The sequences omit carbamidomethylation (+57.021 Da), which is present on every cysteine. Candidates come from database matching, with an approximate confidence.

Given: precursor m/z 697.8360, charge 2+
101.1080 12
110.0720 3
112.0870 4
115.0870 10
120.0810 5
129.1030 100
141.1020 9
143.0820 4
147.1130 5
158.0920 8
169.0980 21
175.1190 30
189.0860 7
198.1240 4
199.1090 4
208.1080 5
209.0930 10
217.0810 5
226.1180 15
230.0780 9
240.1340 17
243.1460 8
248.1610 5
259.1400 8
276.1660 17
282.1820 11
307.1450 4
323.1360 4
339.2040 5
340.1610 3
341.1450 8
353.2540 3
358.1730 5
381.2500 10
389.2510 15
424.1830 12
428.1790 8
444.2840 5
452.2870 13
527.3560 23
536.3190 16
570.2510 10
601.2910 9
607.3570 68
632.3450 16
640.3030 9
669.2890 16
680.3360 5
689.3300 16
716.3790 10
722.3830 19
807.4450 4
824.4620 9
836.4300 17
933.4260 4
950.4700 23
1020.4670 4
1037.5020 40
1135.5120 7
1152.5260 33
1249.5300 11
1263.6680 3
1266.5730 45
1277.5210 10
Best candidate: KNDSNNDAFITR (99%)
Modified residues: none; Formula: C57H91N19O22; Theoretical neutral mass: 1393.6586 Da; Precursor mass error: -0.8 ppm; Cleavages seen: 11 of 11; Protein match: RNA binding protein (NCU02765, Q7SE29); Protein positions: 104-115; Order taken from the database: none
Matched peaks: y1 = 175.12 | y2 = 276.17 | y3 = 389.25 | y4 = 536.32 | y5 = 607.36 | y6 = 722.38 | y7 = 836.43 | y8 = 950.47 | y9 = 1037.50 | y10 = 1152.53 | y11 = 1266.57 | b2 = 243.15 | b3 = 358.17 | y1-NH3 = 158.09 | y2-NH3 = 259.14 | y9-NH3 = 1020.47 | y10-NH3 = 1135.51 | b2-NH3 = 226.12 | b3-H2O = 340.16 | b3-NH3 = 341.15 | b4-NH3 = 428.18 | a1 = 101.11 | parent-NH3++ = 689.33 | int. ND = 230.08 | imm. R-NH3 = 112.09 | imm. F = 120.08

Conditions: The origin of the sample is Neurospora crassa. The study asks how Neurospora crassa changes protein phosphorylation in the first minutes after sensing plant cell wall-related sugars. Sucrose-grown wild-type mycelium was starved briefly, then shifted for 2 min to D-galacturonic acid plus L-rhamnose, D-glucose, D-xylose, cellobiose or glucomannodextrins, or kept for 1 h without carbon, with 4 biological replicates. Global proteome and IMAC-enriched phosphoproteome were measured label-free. The sample: strain: FGSC 2489; genotype: wild type; medium: Vogel's salts, pre-grown on 2% sucrose; treatment: D-galacturonic acid + L-rhamnose; dose: 1 mM each; time: 2 minute. Peptides were produced with trypsin as the protease. Acquisition was done on Q Exactive.